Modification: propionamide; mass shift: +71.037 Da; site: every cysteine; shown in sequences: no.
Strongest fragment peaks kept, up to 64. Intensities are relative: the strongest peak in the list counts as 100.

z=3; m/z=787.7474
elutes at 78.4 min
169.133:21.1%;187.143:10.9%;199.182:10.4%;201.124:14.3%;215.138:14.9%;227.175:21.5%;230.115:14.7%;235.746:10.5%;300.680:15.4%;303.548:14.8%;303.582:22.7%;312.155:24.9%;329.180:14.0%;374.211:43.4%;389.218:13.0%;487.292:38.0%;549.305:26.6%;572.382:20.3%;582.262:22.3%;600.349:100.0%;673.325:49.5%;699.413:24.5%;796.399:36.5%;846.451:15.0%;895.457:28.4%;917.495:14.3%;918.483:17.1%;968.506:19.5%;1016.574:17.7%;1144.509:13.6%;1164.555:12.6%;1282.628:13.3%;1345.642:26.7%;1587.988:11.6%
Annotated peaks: 600.349 [y5] | 300.680 [y5++] | 699.413 [y6 +V] | 846.451 [y7 +M(ox)] | 917.495 [y8 +A] | 1345.642 [y12] | 673.325 [y12++] | 227.175 [b2 +LL] | 374.211 [b3 +M(ox)] | 487.292 [b4 +L] | 1016.574 [b9] | 1144.509 [y10-NH3] | 199.182 [a2] | 187.143 [internal LT-CO] | 215.138 [internal LT] | 329.180 [internal NLT]
Peptide matches:
1. LLM(ox)LLPVGYPSEDAM(ox)VPNLTR 90%
Mods: oxidation on M3 and oxidation on M15; Formula: C105H173N25O32S2; Error: +3.5 ppm; Source protein: Iodotyrosine deiodinase 1 (IYD, A0A3S5ZPC4); Position in protein: 257-277; Species: Bos taurus; Precursor neutral mass: 2360.220 Da; Order not fixed by the main ion series: L5-Y9, P10-D13, P17-R21

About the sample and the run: The sample analysed here came from Bos taurus. Sample details: strain: German Holstein; material: kidney cortex and medulla; medium: total mixed ration, 15% crude protein. enzyme=trypsin. Data were collected on Q Exactive HF.